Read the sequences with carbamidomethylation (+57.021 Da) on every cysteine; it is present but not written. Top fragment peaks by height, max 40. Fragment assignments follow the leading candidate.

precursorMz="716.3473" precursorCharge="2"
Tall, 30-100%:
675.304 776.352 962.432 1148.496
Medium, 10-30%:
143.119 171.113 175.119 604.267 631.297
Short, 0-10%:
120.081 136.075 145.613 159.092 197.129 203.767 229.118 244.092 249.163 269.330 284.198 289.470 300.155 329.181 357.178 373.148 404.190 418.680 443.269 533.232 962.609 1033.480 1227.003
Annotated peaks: y1 +R 175.119, y3 +ND 404.190, y4 +E 533.232, y5 +A 604.267, y6 +A 675.304, y7 +T 776.352, y8 +W 962.432, y9 +A 1033.480, y10 +N[Deamidated] 1148.496, y11++ +I 631.297, b2 +GL 171.113, b3 +I 284.198, a2 143.119, internal IN[Deamidated] 229.118, internal EN 244.092, internal IN[Deamidated]A 300.155, imm W 159.092
ID: GLIN[Deamidated]AWTAAENDR (very high)
Calculated mass: 1430.6790 Da; Intensity explained: 86%; Bonds covered: 10 of 12; Protein: EGF-like repeat and discoidin I-like domain-containing protein 3 (EDIL3, O43854); Location: 200-212; Protein's organism: Homo sapiens; Measured neutral mass: 1430.680 Da

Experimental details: Sample organism: Homo sapiens. Digested with trypsin. Fragmentation mode: HCD.